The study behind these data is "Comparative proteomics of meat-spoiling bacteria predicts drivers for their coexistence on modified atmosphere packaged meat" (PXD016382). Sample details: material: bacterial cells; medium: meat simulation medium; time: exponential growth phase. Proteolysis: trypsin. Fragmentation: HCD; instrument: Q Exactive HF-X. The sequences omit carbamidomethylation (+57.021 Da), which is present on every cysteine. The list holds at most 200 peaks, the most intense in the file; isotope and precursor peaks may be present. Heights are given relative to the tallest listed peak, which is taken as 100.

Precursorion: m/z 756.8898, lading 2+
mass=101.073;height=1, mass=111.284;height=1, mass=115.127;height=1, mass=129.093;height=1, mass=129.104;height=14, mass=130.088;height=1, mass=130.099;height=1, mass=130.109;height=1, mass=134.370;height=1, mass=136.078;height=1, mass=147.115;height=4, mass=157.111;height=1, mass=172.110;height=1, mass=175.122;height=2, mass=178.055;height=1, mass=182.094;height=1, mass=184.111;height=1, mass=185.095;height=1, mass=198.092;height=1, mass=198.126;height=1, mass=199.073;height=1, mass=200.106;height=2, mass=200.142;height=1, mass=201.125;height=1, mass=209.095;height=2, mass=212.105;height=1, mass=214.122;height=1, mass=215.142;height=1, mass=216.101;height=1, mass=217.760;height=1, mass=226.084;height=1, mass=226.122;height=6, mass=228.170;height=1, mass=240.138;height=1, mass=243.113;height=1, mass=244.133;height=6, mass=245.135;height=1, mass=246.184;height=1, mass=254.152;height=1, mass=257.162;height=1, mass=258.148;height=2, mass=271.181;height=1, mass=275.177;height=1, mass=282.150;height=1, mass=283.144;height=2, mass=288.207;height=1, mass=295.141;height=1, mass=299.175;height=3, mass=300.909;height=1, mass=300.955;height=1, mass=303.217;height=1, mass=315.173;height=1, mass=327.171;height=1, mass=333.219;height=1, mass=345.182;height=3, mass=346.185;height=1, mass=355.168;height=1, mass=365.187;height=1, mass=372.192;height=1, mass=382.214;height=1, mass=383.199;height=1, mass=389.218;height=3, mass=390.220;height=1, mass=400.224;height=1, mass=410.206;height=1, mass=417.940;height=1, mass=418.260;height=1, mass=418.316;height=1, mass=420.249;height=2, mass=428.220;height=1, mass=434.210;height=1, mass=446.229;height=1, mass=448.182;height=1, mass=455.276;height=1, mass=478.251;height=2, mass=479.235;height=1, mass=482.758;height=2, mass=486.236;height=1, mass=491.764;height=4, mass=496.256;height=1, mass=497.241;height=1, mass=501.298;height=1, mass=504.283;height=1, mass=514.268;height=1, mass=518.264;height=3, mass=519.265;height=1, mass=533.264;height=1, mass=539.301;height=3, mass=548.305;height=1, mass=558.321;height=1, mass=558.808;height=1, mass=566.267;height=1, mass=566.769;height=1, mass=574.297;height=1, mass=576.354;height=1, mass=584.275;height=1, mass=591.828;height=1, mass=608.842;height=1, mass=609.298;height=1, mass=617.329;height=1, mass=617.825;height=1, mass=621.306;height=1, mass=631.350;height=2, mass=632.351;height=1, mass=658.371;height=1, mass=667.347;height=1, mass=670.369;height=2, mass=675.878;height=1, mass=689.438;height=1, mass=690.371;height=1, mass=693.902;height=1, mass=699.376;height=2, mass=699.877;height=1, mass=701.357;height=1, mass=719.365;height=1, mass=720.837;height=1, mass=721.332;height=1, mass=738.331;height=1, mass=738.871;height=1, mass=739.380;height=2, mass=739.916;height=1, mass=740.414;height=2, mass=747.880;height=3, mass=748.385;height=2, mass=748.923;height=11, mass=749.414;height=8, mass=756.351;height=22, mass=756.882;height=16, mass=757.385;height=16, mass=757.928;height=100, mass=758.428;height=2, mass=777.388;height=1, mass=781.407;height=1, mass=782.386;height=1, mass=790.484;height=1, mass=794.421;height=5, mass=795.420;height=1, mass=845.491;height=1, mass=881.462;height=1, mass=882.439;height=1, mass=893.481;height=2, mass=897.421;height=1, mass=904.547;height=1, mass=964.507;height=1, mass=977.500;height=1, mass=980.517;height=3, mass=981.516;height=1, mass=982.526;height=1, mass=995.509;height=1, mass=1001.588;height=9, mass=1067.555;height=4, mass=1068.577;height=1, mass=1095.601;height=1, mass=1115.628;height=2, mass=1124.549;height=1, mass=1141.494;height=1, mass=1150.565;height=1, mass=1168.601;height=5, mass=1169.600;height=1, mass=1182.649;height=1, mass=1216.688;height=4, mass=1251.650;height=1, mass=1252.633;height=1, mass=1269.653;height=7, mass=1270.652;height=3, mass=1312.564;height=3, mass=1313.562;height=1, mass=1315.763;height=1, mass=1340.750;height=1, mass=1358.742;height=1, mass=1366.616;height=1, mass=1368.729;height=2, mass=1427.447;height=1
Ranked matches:
* DKTTSSVYIENQK | near certain, 99%
Chemical formula: C64H105N17O25
Monoisotopic mass: 1511.7468 Da
Bond coverage: 12 of 12
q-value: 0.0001
Organism: Carnobacterium maltaromaticum
Measured neutral mass: 1511.765 Da
Order taken from the database: none
Assigned peaks: y1-H2O = 129.104 | y11 = 1269.653 | b2 = 244.133 | b2-H2O = 226.122 | y10 = 1168.601 | y6 = 794.421 | y9 = 1067.555 | y1 = 147.115 | y4 = 518.264 | parent-H2O++ = 747.880 | b3 = 345.182 | y8 = 980.517 | y3 = 389.218 | y11 M+1 = 1270.652 | y12++ = 699.376 | y5 = 631.350 | parent-H2O++ M+1 = 748.385 | y2-NH3 = 258.148 | y7 = 893.481 | y10 M+1 = 1169.600 | b3-H2O = 327.171 | y11-H2O = 1251.650 | b7 = 719.365 | y1-NH3 = 130.088 | b4 = 446.229 | y6 M+1 = 795.420 | y8 M+1 = 981.516 | imm Q = 101.073 | y12++ M+1 = 699.877 | b7-H2O = 701.357 | b9 = 995.509 | y3-NH3 = 372.192 | b5 = 533.264 | imm Y = 136.078 | y11-NH3 = 1252.633 | y2 = 275.177 | b4-H2O = 428.220 | y3 M+1 = 390.220 | y12-H2O++ = 690.371 | b2 M+1 = 245.135 | y1-H2O M+1 = 130.109 | y6-NH3 = 777.388 | y5 M+1 = 632.351 | b8 = 882.439 | b9-H2O = 977.500 | b3 M+1 = 346.185 | y4 M+1 = 519.265
Probably co-isolated: AKGNDEDNYSELR, 2+, precursor 755.85. Ions: y1 = 175.122 | b2 = 200.142 | b3 = 257.162 | y2 = 288.207 | b5 = 486.236 | y4 = 504.283 | y5 = 667.347